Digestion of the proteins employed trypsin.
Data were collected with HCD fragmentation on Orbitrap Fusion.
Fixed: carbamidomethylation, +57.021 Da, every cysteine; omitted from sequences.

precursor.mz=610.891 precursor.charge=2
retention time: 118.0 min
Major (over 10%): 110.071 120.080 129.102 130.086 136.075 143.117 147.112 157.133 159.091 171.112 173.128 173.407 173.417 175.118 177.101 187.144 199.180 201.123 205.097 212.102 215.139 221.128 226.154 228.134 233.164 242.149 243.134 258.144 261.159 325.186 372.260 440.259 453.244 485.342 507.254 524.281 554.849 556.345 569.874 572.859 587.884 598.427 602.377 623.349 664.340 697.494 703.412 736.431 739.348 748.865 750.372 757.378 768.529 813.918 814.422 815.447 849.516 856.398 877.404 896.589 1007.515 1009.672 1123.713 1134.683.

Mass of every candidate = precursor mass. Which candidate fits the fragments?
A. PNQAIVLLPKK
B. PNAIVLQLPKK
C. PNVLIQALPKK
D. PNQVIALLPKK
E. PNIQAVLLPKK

PNIQAVLLPKK, choice E.

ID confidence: 0.99
Matched peaks: y1-H2O = 129.102, y1-NH3 = 130.086, y1 = 147.112, b2 = 212.102, b3 = 325.186, y3 = 372.260, b4 = 453.244, y4 = 485.342, b5-NH3 = 507.254, b5 = 524.281, y5 = 598.427, prec-NH3^2 = 602.377, b6 = 623.349, y6 = 697.494, b7 = 736.431, y7 = 768.529, b8 = 849.516, y8 = 896.589, y9 = 1009.672, y10 = 1123.713